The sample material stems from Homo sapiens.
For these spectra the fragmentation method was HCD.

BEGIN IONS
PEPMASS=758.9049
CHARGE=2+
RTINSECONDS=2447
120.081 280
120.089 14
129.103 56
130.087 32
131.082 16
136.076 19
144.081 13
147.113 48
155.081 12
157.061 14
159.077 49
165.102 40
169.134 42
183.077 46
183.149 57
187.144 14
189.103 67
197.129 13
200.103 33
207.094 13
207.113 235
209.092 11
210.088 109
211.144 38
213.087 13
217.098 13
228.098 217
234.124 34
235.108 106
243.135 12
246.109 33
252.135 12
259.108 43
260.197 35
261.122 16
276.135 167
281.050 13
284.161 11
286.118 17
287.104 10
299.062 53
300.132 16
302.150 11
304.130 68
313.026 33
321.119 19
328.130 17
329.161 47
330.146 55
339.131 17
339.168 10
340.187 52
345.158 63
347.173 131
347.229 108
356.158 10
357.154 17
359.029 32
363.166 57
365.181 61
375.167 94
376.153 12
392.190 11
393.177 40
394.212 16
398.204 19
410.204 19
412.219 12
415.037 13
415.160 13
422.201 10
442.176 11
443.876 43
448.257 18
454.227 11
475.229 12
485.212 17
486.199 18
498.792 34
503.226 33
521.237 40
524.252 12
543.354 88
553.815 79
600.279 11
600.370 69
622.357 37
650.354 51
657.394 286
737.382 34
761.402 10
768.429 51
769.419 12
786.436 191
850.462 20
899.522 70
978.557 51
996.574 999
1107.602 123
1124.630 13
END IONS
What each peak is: 147.113 [y1 +K], 260.197 [y2 +L], 347.229 [y3 +S], 543.354 [y5 +PV], 600.370 [y6 +G], 657.394 [y7 +G], 786.436 [y8 +E], 899.522 [y9 +I], 996.574 [y10 +P], 498.792 [y10++], 1124.630 [y11 +Q], 159.077 [b2 +AS], 246.109 [b3 +S], 393.177 [b4 +F], 521.237 [b5 +Q], 129.103 [y1-H2O], 130.087 [y1-NH3], 768.429 [y8-H2O], 978.557 [y10-H2O], 1107.602 [y11-NH3], 553.815 [y11-H2O++], 228.098 [b3-H2O], 375.167 [b4-H2O], 503.226 [b5-H2O], 600.279 [b6-H2O], 131.082 [a2], 365.181 [a4], 155.081 [int(GP)], 169.134 [int(PV-CO)], 183.149 [int(PI-CO)], 197.129 [int(PV)], 207.113 [int(SF-CO)], 211.144 [int(PI)], 217.098 [int(SF-H2O)], 235.108 [int(SF)], 243.135 [int(IE)], 276.135 [int(FQ)], 284.161 [int(PVS)], 340.187 [int(PIE)], 345.158 [int(SFQ-H2O)], 363.166 [int(SFQ)], 454.227 [int(PIEGG)], 120.081 [imm. F]
Peptide candidates:
1. ASSFQPIEGGPVSLK, very high, 99%
Modifications: none | Molecular formula: C68H109N17O22 | Monoisotopic mass: 1515.7933 Da | Mass error: +1.3 ppm | Source protein: Fc receptor-like protein 2 (FCRL2, Q96LA5) | Protein positions: 113-127 | Organism: Homo sapiens